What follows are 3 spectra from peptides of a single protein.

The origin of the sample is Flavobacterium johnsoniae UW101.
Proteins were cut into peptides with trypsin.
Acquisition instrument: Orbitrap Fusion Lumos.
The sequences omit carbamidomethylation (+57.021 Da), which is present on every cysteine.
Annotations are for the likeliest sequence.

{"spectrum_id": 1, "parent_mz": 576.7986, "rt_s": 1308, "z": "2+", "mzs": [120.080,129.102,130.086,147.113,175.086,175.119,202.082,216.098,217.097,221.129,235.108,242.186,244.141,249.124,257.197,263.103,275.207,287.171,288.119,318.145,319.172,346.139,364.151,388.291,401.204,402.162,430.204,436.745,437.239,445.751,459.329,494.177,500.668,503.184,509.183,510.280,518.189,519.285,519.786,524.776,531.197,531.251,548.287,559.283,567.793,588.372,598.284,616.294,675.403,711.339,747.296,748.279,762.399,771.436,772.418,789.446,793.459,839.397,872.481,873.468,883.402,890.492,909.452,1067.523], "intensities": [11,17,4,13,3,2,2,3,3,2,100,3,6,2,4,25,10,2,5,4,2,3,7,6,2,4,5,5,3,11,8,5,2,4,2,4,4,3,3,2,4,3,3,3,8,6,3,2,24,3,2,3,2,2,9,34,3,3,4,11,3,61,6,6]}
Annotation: {"120.08": "imm. F", "129.10": "y_1-H2O", "130.09": "y_1-NH3", "147.11": "y_1", "202.08": "internal NS", "216.10": "internal TN", "221.13": "internal FT-CO", "235.11": "a_2", "242.19": "internal LK", "249.12": "internal FT", "257.20": "y_2-H2O", "263.10": "b_2", "275.21": "y_2", "288.12": "internal SEA", "346.14": "b_3-H2O", "364.15": "b_3", "388.29": "y_3", "401.20": "internal SEAL", "402.16": "internal NSEA", "436.75": "y_8-H2O 2+", "437.24": "y_8-NH3 2+", "445.75": "y_8 2+", "459.33": "y_4", "510.28": "y_9-H2O 2+", "519.29": "y_9 2+", "519.79": "y_9 2+ M+1", "567.79": "precursor-H2O 2+", "588.37": "y_5", "675.40": "y_6", "747.30": "b_7-H2O", "748.28": "b_7-NH3", "771.44": "y_7-H2O", "772.42": "y_7-NH3", "789.45": "y_7", "872.48": "y_8-H2O", "873.47": "y_8-NH3", "890.49": "y_8"}
Leading candidate: DFTNSEALKK
Confidence: 99%

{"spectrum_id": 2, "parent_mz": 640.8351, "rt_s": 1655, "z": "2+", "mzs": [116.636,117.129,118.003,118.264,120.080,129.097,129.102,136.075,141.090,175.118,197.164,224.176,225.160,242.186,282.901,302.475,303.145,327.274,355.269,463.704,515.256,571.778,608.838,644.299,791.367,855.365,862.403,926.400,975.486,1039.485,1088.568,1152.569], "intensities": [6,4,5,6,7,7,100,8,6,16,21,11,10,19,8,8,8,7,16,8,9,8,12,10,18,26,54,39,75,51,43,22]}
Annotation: {"120.08": "imm. F", "175.12": "y_1", "224.18": "b_2-H2O", "225.16": "b_2-NH3", "242.19": "b_2", "327.27": "a_3", "355.27": "b_3", "463.70": "y_7 2+", "515.26": "y_4-CH4SO", "608.84": "precursor-CH4SO 2+", "644.30": "y_5-CH4SO", "791.37": "y_6-CH4SO", "855.37": "y_6", "862.40": "y_7-CH4SO", "926.40": "y_7", "975.49": "y_8-CH4SO", "1039.49": "y_8", "1088.57": "y_9-CH4SO", "1152.57": "y_9"}
Leading candidate: KLIAFEM[Oxidation]QER
Confidence: 99%

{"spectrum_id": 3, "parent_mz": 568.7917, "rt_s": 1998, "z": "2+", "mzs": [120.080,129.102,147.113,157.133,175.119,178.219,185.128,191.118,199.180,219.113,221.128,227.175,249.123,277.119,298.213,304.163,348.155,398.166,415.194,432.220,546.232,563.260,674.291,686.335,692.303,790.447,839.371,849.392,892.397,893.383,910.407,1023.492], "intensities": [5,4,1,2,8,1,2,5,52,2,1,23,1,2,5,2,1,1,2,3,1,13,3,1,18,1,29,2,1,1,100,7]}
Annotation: {"120.08": "imm. F", "157.13": "internal IA-CO", "175.12": "y_1", "185.13": "internal IA", "191.12": "internal AF-CO", "199.18": "a_2", "219.11": "internal AF", "227.18": "b_2", "249.12": "internal FE-CO", "277.12": "internal FE", "298.21": "b_3", "304.16": "y_2", "348.16": "internal AFE", "415.19": "y_3-NH3", "432.22": "y_3", "546.23": "y_4-NH3", "563.26": "y_4", "674.29": "y_5-H2O", "692.30": "y_5", "839.37": "y_6", "892.40": "y_7-H2O", "893.38": "y_7-NH3", "910.41": "y_7", "1023.49": "y_8"}
Leading candidate: LIAFEMQER
Confidence: 99%

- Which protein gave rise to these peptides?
  Aminomethyltransferase (gcvT, A5FGS9).

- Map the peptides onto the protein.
  DFTNSEALKK (263-272), KLIAFEMQER (281-290), LIAFEMQER (282-290).

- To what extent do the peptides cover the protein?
  20 of 360 residues; coverage 6%.